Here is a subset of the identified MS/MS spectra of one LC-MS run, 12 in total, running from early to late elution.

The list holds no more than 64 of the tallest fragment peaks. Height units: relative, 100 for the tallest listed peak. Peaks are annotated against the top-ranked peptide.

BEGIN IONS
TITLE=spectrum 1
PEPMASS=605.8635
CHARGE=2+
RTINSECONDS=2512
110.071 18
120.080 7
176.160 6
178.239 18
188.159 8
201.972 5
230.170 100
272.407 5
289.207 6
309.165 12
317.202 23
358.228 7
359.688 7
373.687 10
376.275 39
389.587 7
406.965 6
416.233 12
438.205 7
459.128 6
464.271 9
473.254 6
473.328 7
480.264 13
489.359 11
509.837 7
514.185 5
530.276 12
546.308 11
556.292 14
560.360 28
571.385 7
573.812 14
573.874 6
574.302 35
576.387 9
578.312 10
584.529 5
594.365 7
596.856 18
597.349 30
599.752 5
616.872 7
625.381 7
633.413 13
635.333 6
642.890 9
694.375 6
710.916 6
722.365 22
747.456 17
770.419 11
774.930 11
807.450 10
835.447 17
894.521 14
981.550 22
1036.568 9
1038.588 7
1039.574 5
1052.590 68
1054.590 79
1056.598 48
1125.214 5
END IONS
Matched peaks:
- immonium F, 120.08
- cleaved tag, 230.17
- a1, 289.21
- b1, 317.20
- y1, 376.28
- b2, 464.27
- y2, 489.36
- y3, 576.39
- b3, 578.31
- precursor-H2O^2, 596.86
- precursor-NH3^2, 597.35
- y4, 633.41
- b4, 635.33
- a5, 694.38
- b5, 722.37
- y5, 747.46
- a6, 807.45
- b6, 835.45
- y6, 894.52
Top candidate: [TMT6plex]-SFNGSLK[TMT6plex]
Chance of being right: 99%
PTMs: a TMT 6/10/11-plex tag on the N-terminus and a TMT 6/10/11-plex tag on K7

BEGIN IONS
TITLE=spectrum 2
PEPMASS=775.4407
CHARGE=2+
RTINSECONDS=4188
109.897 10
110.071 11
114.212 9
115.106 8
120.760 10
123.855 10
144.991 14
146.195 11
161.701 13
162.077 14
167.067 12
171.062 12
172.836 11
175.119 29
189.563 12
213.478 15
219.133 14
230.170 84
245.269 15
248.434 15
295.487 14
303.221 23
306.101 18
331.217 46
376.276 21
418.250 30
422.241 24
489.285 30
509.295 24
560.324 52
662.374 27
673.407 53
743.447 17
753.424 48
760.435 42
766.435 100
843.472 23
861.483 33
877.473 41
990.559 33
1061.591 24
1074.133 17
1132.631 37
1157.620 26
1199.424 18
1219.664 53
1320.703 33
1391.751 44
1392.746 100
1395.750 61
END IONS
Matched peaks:
- y1, 175.12
- cleaved tag, 230.17
- a1, 303.22
- b1, 331.22
- b2, 418.25
- b3, 489.29
- b4, 560.32
- b5, 673.41
- b6, 760.44
- precursor-H2O^2, 766.44
- b7-H2O, 843.47
- b7, 861.48
- y9, 877.47
- y10, 990.56
- y11, 1061.59
- y12, 1132.63
- y13, 1219.66
Top candidate: [TMT6plex]-TSAALSTVGSAISR
Chance of being right: 99%
PTMs: a TMT 6/10/11-plex tag on the N-terminus

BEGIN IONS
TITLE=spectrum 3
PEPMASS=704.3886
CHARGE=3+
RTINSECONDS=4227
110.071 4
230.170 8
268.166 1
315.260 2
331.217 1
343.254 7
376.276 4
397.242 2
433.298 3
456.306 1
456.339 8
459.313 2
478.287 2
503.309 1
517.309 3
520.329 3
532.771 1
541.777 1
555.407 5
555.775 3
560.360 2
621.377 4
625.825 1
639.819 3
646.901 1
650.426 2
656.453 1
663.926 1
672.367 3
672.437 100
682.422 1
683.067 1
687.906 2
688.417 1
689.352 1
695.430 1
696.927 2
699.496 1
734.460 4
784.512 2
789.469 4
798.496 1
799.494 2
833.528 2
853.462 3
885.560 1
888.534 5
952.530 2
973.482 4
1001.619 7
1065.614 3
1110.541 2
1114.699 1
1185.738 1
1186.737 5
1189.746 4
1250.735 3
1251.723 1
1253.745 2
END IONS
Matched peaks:
- immonium H, 110.07
- cleaved tag, 230.17
- b1, 331.22
- y1, 376.28
- y2, 433.30
- b2, 478.29
- y3, 520.33
- b8^2, 555.78
- y4, 621.38
- b10^2, 639.82
- b11^2, 689.35
- y5, 734.46
- y6, 833.53
- b7, 973.48
- y8, 1001.62
- b8, 1110.54
Top candidate: [TMT6plex]-TFPEPGDHPAVLTSGK[TMT6plex]
Chance of being right: 99%
PTMs: a TMT 6/10/11-plex tag on the N-terminus and a TMT 6/10/11-plex tag on K16

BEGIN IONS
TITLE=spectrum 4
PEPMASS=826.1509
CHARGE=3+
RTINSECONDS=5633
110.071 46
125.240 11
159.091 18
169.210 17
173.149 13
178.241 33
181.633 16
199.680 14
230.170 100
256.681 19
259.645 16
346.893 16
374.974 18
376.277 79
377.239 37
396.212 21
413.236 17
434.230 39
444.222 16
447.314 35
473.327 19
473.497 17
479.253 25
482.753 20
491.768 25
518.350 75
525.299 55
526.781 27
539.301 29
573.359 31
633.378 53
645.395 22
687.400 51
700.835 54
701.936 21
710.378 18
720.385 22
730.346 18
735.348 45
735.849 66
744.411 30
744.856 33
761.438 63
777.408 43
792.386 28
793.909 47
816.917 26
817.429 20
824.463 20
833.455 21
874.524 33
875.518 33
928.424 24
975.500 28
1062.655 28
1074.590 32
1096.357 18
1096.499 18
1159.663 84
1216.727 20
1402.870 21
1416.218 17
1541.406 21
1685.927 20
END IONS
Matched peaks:
- cleaved tag, 230.17
- y1, 376.28
- y7^2, 645.40
- y8^2, 701.94
- b5, 720.39
- b6, 777.41
- b8, 975.50
- y5, 1062.66
- b9, 1074.59
- y8, 1402.87
Top candidate: [TMT6plex]-VGGNYGPTVLVQEEAK[TMT6plex]K[TMT6plex]
Chance of being right: 90%
PTMs: a TMT 6/10/11-plex tag on the N-terminus, a TMT 6/10/11-plex tag on K16 and a TMT 6/10/11-plex tag on K17

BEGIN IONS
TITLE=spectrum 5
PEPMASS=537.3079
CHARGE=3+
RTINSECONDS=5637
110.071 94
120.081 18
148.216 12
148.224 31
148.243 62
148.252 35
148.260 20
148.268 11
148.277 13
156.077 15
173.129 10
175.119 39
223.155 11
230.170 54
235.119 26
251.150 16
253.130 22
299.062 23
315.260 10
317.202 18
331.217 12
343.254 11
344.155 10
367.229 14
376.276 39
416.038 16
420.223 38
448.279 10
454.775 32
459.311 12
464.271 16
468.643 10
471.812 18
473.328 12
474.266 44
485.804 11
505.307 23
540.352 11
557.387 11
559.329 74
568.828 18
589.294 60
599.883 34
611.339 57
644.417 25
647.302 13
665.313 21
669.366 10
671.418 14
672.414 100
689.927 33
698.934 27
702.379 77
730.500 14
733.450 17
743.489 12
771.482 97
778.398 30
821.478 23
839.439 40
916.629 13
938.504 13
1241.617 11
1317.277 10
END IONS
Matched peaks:
- immonium H, 110.07
- y1, 175.12
- HI-CO internal, 223.16
- cleaved tag, 230.17
- HI internal, 251.15
- b1, 331.22
- y3-NH3, 344.16
- y7^2, 420.22
- b6^2, 454.78
- y4, 474.27
- b3, 559.33
- b8^2, 568.83
- y5, 589.29
- a4, 644.42
- b4, 672.41
- y6, 702.38
- a5, 743.49
- b5, 771.48
- y7, 839.44
- y8, 938.50
Top candidate: [TMT6plex]-TVEIVHIDIADR
Chance of being right: 99%
PTMs: a TMT 6/10/11-plex tag on the N-terminus

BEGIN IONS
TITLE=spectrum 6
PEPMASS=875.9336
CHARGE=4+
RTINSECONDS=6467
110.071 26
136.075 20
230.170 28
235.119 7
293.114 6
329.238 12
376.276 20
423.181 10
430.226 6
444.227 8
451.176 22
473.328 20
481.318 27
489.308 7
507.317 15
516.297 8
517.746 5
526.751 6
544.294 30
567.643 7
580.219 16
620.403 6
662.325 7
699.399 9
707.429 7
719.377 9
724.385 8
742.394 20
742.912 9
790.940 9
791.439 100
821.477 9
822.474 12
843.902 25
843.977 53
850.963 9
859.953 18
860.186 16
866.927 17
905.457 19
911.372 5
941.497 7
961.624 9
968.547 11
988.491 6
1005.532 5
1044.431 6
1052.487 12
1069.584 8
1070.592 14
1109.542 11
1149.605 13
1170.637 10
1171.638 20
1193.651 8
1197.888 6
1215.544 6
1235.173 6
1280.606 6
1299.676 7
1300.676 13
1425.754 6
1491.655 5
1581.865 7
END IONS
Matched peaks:
- immonium H, 110.07
- immonium Y, 136.08
- cleaved tag, 230.17
- HP internal, 235.12
- YE internal, 293.11
- y1, 376.28
- y2, 473.33
- y4^2, 481.32
- MK[TMT6plex] internal, 489.31
- a4, 516.30
- b4, 544.29
- y8^2, 699.40
- b6-H2O, 724.39
- b6, 742.39
- y9^2, 742.91
- y10^2, 791.44
- y11-H2O^2, 850.96
- b7, 905.46
- y12^2, 941.50
- y4, 961.62
- b8-CH4SO, 988.49
- y13^2, 1005.53
- b8, 1052.49
- b9, 1215.54
- b10-CH4SO, 1280.61
- b11, 1491.66
- y10, 1581.87
Top candidate: [TMT6plex]-DAGAPTYM[Oxidation]YEFQYHPSFSSDMK[TMT6plex]PK[TMT6plex]
Chance of being right: 99%
PTMs: a TMT 6/10/11-plex tag on the N-terminus, oxidation on M8, a TMT 6/10/11-plex tag on K22 and a TMT 6/10/11-plex tag on K24

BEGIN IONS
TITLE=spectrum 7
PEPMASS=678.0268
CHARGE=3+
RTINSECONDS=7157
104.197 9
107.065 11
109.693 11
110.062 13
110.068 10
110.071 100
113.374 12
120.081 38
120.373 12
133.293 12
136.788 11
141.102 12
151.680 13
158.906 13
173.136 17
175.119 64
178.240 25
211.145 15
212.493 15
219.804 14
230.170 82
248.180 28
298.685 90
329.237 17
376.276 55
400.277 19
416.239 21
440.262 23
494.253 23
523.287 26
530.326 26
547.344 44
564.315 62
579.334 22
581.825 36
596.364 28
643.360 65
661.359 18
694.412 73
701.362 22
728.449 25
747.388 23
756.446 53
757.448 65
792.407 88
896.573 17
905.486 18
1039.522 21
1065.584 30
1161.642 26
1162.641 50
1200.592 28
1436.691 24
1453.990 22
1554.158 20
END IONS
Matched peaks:
- immonium H, 110.07
- immonium F, 120.08
- y1, 175.12
- cleaved tag, 230.17
- y5^2, 298.69
- b5^2, 416.24
- y8^2, 494.25
- b7^2, 523.29
- b3, 547.34
- y5-NH3, 579.33
- y5, 596.36
- b4, 694.41
- b10, 1436.69
Top candidate: [TMT6plex]-FGLFHVDFEDPARPR
Chance of being right: 90%
PTMs: a TMT 6/10/11-plex tag on the N-terminus

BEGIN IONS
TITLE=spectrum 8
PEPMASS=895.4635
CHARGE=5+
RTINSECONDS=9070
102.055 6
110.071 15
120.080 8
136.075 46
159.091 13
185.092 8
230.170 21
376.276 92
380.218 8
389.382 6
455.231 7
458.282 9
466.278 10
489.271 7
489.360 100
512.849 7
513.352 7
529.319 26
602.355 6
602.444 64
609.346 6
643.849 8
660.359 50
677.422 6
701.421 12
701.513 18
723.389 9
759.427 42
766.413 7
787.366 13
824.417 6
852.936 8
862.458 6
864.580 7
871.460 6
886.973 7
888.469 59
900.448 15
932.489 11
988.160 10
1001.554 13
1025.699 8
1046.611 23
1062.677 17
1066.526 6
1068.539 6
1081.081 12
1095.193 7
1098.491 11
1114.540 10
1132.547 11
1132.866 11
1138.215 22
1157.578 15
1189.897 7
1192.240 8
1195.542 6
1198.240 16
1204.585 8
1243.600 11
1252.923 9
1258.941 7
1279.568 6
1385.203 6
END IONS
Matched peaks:
- immonium E, 102.06
- immonium H, 110.07
- immonium F, 120.08
- immonium Y, 136.08
- immonium W, 159.09
- cleaved tag, 230.17
- y1, 376.28
- PPPY internal, 455.23
- b2, 458.28
- y2, 489.36
- b3, 529.32
- y3, 602.44
- b4, 660.36
- y4, 701.51
- b5, 759.43
- y5, 864.58
- b6, 888.47
- b7, 1001.55
- y7, 1062.68
- b18^2, 1157.58
Top candidate: [TMT6plex]-EVAMVELTTTNLEWLHGC[Carbamidomethyl]PPPYHTFEEPTYVLLK[TMT6plex]
Chance of being right: 90%
PTMs: a TMT 6/10/11-plex tag on the N-terminus, carbamidomethylation on C18 and a TMT 6/10/11-plex tag on K34

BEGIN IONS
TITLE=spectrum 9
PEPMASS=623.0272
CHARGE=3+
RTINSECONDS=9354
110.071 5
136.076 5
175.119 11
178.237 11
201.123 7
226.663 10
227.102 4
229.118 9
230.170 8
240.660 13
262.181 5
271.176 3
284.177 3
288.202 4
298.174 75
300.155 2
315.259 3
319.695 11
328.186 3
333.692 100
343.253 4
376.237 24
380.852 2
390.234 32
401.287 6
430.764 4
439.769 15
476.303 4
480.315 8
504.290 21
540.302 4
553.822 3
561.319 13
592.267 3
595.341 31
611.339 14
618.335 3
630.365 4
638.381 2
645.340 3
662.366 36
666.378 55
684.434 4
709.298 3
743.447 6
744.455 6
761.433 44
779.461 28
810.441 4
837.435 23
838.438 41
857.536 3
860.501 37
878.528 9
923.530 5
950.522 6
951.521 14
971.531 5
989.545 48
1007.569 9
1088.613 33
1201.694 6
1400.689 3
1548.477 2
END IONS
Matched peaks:
- immonium H, 110.07
- y1, 175.12
- VT internal, 201.12
- VE internal, 229.12
- cleaved tag, 230.17
- b2^2, 240.66
- y2-NH3, 271.18
- y2, 288.20
- b3^2, 298.17
- DAI internal, 300.16
- a1, 315.26
- VEV internal, 328.19
- b4^2, 333.69
- b1, 343.25
- b5^2, 390.23
- y3, 401.29
- b6-H2O^2, 430.76
- b6^2, 439.77
- b2, 480.32
- b7^2, 504.29
- b8^2, 553.82
- y4, 561.32
- b3, 595.34
- a4, 638.38
- y5-NH3, 645.34
- y5, 662.37
- b4, 666.38
- y6, 761.43
- b5, 779.46
- y7, 860.50
- b6, 878.53
- y8-H2O, 971.53
- y8, 989.55
- b7, 1007.57
- y9, 1088.61
- y10, 1201.69
Top candidate: [TMT6plex]-LHDAIVEVVTC[Carbamidomethyl]LLR
Chance of being right: 99%
PTMs: a TMT 6/10/11-plex tag on the N-terminus and carbamidomethylation on C11

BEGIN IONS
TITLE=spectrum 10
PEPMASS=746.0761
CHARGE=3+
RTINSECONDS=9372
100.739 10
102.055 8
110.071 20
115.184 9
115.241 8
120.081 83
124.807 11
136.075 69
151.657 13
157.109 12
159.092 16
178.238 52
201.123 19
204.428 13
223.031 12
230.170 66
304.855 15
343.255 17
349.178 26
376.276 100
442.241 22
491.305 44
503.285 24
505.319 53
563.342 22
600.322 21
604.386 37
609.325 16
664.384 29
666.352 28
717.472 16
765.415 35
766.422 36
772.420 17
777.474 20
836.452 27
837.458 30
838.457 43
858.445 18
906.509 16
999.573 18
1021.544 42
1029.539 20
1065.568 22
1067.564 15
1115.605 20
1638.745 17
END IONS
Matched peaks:
- immonium E, 102.06
- immonium F, 120.08
- immonium Y, 136.08
- cleaved tag, 230.17
- y1, 376.28
- y2, 491.31
- b3, 563.34
- y3, 604.39
- b4, 664.38
- y4, 717.47
- b5, 777.47
- y12^2, 837.46
- b6, 906.51
- b7, 1021.54
Top candidate: [TMT6plex]-GYITLEDYTSFLIDK[TMT6plex]
Chance of being right: 99%
PTMs: a TMT 6/10/11-plex tag on the N-terminus and a TMT 6/10/11-plex tag on K15

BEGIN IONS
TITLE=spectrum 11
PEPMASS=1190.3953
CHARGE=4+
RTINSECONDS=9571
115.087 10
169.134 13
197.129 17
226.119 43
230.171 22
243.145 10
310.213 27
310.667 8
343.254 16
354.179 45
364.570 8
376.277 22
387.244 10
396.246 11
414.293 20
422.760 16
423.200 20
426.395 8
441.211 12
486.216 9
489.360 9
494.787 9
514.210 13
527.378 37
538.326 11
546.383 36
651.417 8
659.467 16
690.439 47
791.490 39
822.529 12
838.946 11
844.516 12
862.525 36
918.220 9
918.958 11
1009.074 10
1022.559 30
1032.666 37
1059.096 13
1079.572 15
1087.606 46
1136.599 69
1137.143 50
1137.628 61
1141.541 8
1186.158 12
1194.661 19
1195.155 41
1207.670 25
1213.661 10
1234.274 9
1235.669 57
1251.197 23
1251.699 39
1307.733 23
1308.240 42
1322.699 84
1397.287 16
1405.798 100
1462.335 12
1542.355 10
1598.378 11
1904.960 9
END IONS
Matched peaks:
- PV-CO internal, 169.13
- PV internal, 197.13
- PQ internal, 226.12
- cleaved tag, 230.17
- LPV internal, 310.21
- b1, 343.25
- PQQ internal, 354.18
- y1, 376.28
- b2, 414.29
- SPQQ internal, 441.21
- y2, 489.36
- PQQC[Carbamidomethyl] internal, 514.21
- b3, 527.38
- PVLLD internal, 538.33
- y3, 546.38
- y4, 659.47
- b4, 690.44
- b5, 791.49
- y5, 822.53
- b6-H2O, 844.52
- b6, 862.53
- b7, 1022.56
- y7, 1032.67
- y16^2, 1059.10
- b8, 1079.57
- y17^2, 1087.61
- b9, 1136.60
- y18^2, 1137.14
- y19^2, 1194.66
- y19^2 13C, 1195.16
- a10, 1207.67
- b10, 1235.67
- y20^2, 1251.20
- y20^2 13C, 1251.70
- y21^2, 1307.73
- y21^2 13C, 1308.24
- b11, 1322.70
- y23-NH3^2, 1397.29
- y23^2, 1405.80
- y24^2, 1462.34
- y25^2, 1542.36
Top candidate: [TMT6plex]-LALYTAC[Carbamidomethyl]GGVSPQQC[Carbamidomethyl]LPVLLDVGTNNEELLRDPLYIGLK[TMT6plex]
Chance of being right: 99%
PTMs: a TMT 6/10/11-plex tag on the N-terminus, carbamidomethylation on C7, carbamidomethylation on C15 and a TMT 6/10/11-plex tag on K39

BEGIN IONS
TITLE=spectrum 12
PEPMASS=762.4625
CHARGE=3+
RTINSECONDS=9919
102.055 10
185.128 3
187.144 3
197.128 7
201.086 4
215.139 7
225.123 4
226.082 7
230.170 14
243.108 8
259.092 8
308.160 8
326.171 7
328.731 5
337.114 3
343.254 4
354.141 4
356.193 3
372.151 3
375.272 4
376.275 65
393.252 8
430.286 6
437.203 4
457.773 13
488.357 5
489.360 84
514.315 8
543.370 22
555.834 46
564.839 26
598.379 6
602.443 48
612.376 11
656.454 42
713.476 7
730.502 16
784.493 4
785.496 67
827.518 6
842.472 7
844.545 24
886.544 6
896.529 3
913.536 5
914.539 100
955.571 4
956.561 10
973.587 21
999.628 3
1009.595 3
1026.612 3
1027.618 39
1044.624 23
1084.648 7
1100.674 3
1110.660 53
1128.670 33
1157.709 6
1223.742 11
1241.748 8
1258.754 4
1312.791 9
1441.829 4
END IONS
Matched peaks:
- immonium E, 102.06
- LA internal, 185.13
- LT-CO internal, 187.14
- LT-H2O internal, 197.13
- AE internal, 201.09
- LT internal, 215.14
- cleaved tag, 230.17
- NQ internal, 243.11
- EE internal, 259.09
- b1, 343.25
- ENQ-H2O internal, 354.14
- NQL internal, 356.19
- ENQ internal, 372.15
- y1, 376.28
- b2, 430.29
- y2, 489.36
- b3, 543.37
- y3, 602.44
- b4, 656.45
- y4-NH3, 713.48
- y4, 730.50
- b5, 785.50
- y5-NH3, 827.52
- y5, 844.55
- a6, 886.54
- b6-H2O, 896.53
- b6, 914.54
- y6-H2O, 955.57
- y6-NH3, 956.56
- y6, 973.59
- a7, 999.63
- y7-H2O, 1026.61
- b7, 1027.62
- y7, 1044.62
- a8, 1100.67
- b8-H2O, 1110.66
- b8, 1128.67
- y8, 1157.71
- b9-H2O, 1223.74
- b9, 1241.75
- y9, 1258.75
- b10, 1312.79
- b11, 1441.83
Top candidate: [TMT6plex]-LSLLEELTLAENQLLK[TMT6plex]
Chance of being right: 99%
PTMs: a TMT 6/10/11-plex tag on the N-terminus and a TMT 6/10/11-plex tag on K16

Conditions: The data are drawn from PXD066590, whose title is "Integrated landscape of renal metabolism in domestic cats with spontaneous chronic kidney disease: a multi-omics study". The biological material was derived from Felis catus. Conditions of this sample: material: kidney medulla. The proteins underwent trypsin digestion. The measurements were made on Orbitrap Fusion Lumos.